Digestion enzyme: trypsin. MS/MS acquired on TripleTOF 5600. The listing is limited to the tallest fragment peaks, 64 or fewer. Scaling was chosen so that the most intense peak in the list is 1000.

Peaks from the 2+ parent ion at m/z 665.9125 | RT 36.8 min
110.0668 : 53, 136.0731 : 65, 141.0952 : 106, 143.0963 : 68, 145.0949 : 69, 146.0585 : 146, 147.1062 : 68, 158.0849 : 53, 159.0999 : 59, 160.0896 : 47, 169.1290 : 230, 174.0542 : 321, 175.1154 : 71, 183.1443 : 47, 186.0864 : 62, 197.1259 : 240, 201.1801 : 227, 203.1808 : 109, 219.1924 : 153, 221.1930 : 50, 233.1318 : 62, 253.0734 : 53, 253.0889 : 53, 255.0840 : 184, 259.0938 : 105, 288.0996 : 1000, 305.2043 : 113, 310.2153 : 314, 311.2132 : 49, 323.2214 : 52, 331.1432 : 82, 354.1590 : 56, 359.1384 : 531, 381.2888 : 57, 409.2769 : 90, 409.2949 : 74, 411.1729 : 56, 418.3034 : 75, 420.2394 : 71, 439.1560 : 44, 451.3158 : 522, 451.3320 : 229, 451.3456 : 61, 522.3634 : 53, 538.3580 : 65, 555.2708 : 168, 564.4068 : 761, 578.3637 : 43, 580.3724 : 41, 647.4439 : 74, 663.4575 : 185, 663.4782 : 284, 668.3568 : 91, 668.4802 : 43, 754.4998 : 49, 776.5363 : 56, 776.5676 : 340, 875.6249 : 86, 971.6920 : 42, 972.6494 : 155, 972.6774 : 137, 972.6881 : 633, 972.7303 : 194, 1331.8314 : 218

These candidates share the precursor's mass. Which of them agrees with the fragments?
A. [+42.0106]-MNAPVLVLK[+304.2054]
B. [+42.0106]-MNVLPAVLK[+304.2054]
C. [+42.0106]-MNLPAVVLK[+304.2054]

A: [+42.0106]-MNAPVLVLK[+304.2054]. b and y ions matched to peaks: 10 for A, 6 for B and 6 for C.

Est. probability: 99%
Matched peaks: 288.0996: b2; 564.4068: y2; 359.1384: b3; 451.3158: y1; 776.5676: y4; 310.2153: int PVL; 663.4782: y3; 972.6774: y6; 668.3568: b6; 875.6249: y5; 331.1432: a3; 522.3634: y7^2; 439.1560: b4-NH3